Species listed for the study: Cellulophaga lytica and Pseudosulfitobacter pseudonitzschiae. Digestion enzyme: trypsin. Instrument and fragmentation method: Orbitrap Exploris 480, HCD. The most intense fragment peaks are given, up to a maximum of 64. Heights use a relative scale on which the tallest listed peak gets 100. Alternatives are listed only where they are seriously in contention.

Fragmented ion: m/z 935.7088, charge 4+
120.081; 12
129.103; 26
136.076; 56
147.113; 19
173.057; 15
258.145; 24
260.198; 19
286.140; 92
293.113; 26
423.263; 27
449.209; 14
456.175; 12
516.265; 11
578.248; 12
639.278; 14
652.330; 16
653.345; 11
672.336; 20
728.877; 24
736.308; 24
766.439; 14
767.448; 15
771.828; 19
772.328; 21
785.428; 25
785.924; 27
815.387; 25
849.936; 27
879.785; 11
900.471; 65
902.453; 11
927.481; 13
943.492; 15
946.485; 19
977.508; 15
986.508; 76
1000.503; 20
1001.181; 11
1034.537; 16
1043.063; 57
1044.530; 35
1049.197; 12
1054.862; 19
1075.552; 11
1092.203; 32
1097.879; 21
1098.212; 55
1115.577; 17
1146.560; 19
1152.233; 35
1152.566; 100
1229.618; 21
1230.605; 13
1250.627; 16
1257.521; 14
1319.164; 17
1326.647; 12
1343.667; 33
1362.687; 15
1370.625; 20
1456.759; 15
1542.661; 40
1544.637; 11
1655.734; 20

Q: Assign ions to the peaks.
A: [(1152.57, "y29^3 M+1"), (286.14, "b3"), (986.51, "y17^2"), (900.47, "y15^2"), (1043.06, "y18^2"), (136.08, "imm. Y"), (1098.21, "y28^3 M+1"), (1542.66, "b13"), (1044.53, "y8"), (1152.23, "y29^3"), (1343.67, "y11"), (423.26, "y3"), (785.92, "y13^2 M+1"), (849.94, "y14^2"), (293.11, "int. YE"), (129.10, "y1-H2O"), (785.43, "y13^2"), (815.39, "y6"), (736.31, "b12^2"), (728.88, "y12^2"), (258.15, "a3"), (772.33, "b13^2 M+1"), (1097.88, "y28^3"), (1229.62, "y10"), (672.34, "y11^2"), (1655.73, "b14"), (1000.50, "y26^3"), (147.11, "y1"), (771.83, "b13^2"), (1054.86, "y27^3"), (260.20, "y2"), (1115.58, "y9"), (1034.54, "y18-NH3^2"), (652.33, "y5"), (1456.76, "y12"), (977.51, "y17-H2O^2"), (943.49, "y7"), (173.06, "b2"), (449.21, "b4"), (927.48, "y16-NH3^2"), (456.18, "int. YEY"), (1326.65, "y11-NH3"), (578.25, "b5")]

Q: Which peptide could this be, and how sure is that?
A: DGLYEYYLSHDDAILTATELLNNATKYNDYLK - 99%

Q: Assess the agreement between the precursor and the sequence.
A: The theoretical m/z is 935.7058, which gives an error of +3.2 ppm.

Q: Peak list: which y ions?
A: y1, y2, y3, y5, y6, y7, y8, y9, y10, y11, y12, y13, y14, y15, y17, y18, y26, y27, y28 and y29.

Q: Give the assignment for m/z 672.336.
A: m/z 672.336, ion y11^2, the last 11 residues (NNATKYNDYLK), charge 2+.